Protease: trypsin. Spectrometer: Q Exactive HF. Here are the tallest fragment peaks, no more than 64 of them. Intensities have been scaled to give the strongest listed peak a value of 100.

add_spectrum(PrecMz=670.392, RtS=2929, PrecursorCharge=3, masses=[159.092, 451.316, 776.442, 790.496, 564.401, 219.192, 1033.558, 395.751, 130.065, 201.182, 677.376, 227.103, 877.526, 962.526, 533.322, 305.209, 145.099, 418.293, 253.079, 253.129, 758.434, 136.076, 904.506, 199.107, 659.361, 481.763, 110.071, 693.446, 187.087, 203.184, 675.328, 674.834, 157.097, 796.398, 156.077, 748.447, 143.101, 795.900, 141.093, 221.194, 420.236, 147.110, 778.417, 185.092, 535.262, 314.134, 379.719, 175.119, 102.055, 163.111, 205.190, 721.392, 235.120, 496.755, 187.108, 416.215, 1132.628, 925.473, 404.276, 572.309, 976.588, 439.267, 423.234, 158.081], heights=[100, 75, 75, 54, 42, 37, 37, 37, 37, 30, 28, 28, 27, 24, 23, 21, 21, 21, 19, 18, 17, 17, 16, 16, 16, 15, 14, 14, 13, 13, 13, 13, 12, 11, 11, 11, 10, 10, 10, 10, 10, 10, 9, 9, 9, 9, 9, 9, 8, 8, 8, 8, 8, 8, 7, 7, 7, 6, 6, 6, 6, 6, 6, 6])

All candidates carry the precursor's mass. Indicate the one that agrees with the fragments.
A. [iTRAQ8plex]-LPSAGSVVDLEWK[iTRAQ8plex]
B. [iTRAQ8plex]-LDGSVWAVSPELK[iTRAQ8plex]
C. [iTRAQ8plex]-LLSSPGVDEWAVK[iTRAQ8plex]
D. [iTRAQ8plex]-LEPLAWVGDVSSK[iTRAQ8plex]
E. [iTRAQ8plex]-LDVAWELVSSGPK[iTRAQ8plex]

B: [iTRAQ8plex]-LDGSVWAVSPELK[iTRAQ8plex]. In terms of matched b and y ions, the counts are 2 for A, 15 for B, 2 for C, 3 for D and 3 for E.

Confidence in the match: 99%
Marked peaks:
- 451.316: y1
- 564.401: y2
- 693.446: y3
- 790.496: y4
- 395.751: y4++
- 877.526: y5
- 439.267: y5++
- 976.588: y6
- 418.293: b1
- 533.322: b2
- 677.376: b4
- 776.442: b5
- 962.526: b6
- 1033.558: b7
- 1132.628: b8
- 659.361: b4-H2O
- 758.434: b5-H2O
- 748.447: a5
- 157.097: int(SP-CO)
- 185.092: int(SP)
- 187.108: int(SV)
- 199.107: int(PE-CO)
- 227.103: int(PE)
- 314.134: int(SPE)
- 102.055: Imm-E
- 159.092: Imm-W
- 305.209: intact tag